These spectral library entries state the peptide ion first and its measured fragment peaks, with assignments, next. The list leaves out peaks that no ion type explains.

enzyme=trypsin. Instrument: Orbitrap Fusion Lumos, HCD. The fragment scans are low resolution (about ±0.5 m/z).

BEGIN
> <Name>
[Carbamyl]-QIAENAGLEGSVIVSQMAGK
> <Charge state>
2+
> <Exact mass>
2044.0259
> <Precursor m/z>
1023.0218
mz | Int. | ion
:--- | :--- | :---
172.00 | 60 | b1
285.13 | 97 | b2
356.20 | 85 | b3
406.23 | 35 | y4
468.18 | 23 | b4-NH3
485.39 | 37 | b4
534.33 | 30 | y5
599.21 | 31 | b5
621.35 | 79 | y6
622.35 | 35 | y6 isotope
652.33 | 20 | b6-H2O
653.34 | 52 | b6-NH3
670.37 | 99 | b6
671.37 | 30 | b6 isotope
710.40 | 25 | b7-NH3
720.45 | 65 | y7
721.48 | 31 | y7 isotope
727.54 | 26 | b7
833.51 | 56 | y8
834.62 | 19 | y8 isotope
932.71 | 47 | y9
941.53 | 20 | a9
1019.49 | 32 | y10
1076.60 | 84 | y11
1077.65 | 44 | y11 isotope
1205.73 | 100 | y12
1206.62 | 24 | y12 isotope
1375.79 | 95 | y14
1376.78 | 43 | y14 isotope
1446.79 | 22 | y15
1447.90 | 24 | y15 isotope
1560.99 | 55 | y16
1561.83 | 36 | y16 isotope
END
Assignment confidence: probable

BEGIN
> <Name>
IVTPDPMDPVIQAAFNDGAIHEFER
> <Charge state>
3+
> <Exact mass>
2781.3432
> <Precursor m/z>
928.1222
mz | Int. | ion
:--- | :--- | :---
185.22 | 34 | a2
213.18 | 65 | b2
314.19 | 36 | b3
359.23 | 19 | y5^2+
451.34 | 16 | y3
580.35 | 22 | y4
677.28 | 15 | y18^3+
717.35 | 43 | y5
752.96 | 42 | y20^3+
754.26 | 13 | b7
803.32 | 17 | y14^2+
823.96 | 27 | y22^3+
830.32 | 14 | y6
859.38 | 14 | y15^2+
957.74 | 100 | y17^2+
1073.49 | 22 | y9
1120.12 | 16 | y20-H2O^2+
1129.37 | 31 | y20^2+
1187.53 | 49 | y10
1188.55 | 22 | y10 isotope
1235.56 | 29 | y22^2+
1334.65 | 38 | y11
1335.63 | 35 | y11 isotope
1405.76 | 27 | y12
1406.68 | 22 | y12 isotope
1476.71 | 21 | y13
1604.77 | 26 | y14
1605.79 | 30 | y14 isotope
1717.87 | 13 | y15
1718.91 | 13 | y15 isotope
1914.04 | 17 | y17
1915.07 | 16 | y17 isotope
END
Assignment confidence: confident

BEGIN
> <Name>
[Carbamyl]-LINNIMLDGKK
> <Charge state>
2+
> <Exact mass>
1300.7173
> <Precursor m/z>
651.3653
mz | Int. | ion
:--- | :--- | :---
157.06 | 28 | b1
270.17 | 16 | b2
275.22 | 6 | y2
314.18 | 6 | y3-H2O
332.27 | 20 | y3
384.22 | 6 | b3
429.23 | 7 | y4-H2O
447.24 | 21 | y4
448.25 | 6 | y4 isotope
481.40 | 8 | b4-NH3
498.32 | 15 | b4
560.37 | 22 | y5
573.54 | 26 | y10^2+
611.43 | 10 | b5
673.33 | 6 | y6-H2O
691.42 | 54 | y6
692.41 | 23 | y6 isotope
804.52 | 34 | y7
805.52 | 13 | y7 isotope
901.56 | 11 | y8-NH3
918.53 | 35 | y8
919.48 | 16 | y8 isotope
1015.57 | 36 | y9-NH3
1016.45 | 19 | y9-NH3 isotope
1032.59 | 100 | y9
1033.57 | 55 | y9 isotope
1128.62 | 13 | y10-NH3
1145.71 | 34 | y10
1146.67 | 13 | y10 isotope
END
Assignment confidence: probable

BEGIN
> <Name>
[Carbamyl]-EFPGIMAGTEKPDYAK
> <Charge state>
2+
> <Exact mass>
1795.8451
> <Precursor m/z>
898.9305
mz | Int. | ion
:--- | :--- | :---
173.06 | 17 | b1
218.13 | 5 | y2
302.18 | 7 | b2-H2O
320.14 | 12 | b2
381.21 | 9 | y3
399.24 | 11 | b3-H2O
417.28 | 3 | b3
457.17 | 4 | b4-NH3
474.25 | 11 | b4
540.34 | 3 | y10^2+
575.36 | 5 | y5-H2O
587.29 | 7 | b5
588.25 | 3 | b5 isotope
593.35 | 31 | y5
594.30 | 7 | y5 isotope
605.90 | 8 | y11^2+
662.56 | 5 | y12^2+
691.00 | 7 | y13^2+
721.44 | 13 | y6
722.48 | 5 | y6 isotope
730.64 | 9 | y14-H2O^2+
739.65 | 100 | y14^2+
813.15 | 22 | y15^2+
850.44 | 6 | y7
933.44 | 5 | y8-H2O
951.52 | 7 | y8
990.53 | 4 | y9-H2O
1008.51 | 34 | y9
1009.45 | 15 | y9 isotope
1061.53 | 4 | y10-H2O
1079.59 | 33 | y10
1080.62 | 15 | y10 isotope
1192.57 | 4 | y11-H2O
1210.60 | 47 | y11
1211.59 | 23 | y11 isotope
1323.65 | 4 | y12
1380.72 | 13 | y13
1381.72 | 7 | y13 isotope
1477.77 | 30 | y14
1478.81 | 16 | y14 isotope
END
Assignment confidence: probable

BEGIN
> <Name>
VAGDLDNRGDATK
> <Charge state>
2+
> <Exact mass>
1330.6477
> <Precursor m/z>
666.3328
mz | Int. | ion
:--- | :--- | :---
171.07 | 25 | b2
248.16 | 28 | y2
301.21 | 41 | y3-H2O
319.17 | 40 | y3
495.43 | 71 | y9^2+
581.46 | 65 | y11^2+
616.71 | 100 | y12^2+
657.36 | 62 | prec-H2O^2+
761.46 | 35 | y7
876.55 | 45 | y8
1013.46 | 71 | b10
1014.51 | 31 | b10 isotope
1066.43 | 46 | b11-H2O
1104.53 | 25 | y10
1161.59 | 94 | y11
1162.53 | 26 | y11 isotope
1232.51 | 32 | y12
END
Assignment confidence: confident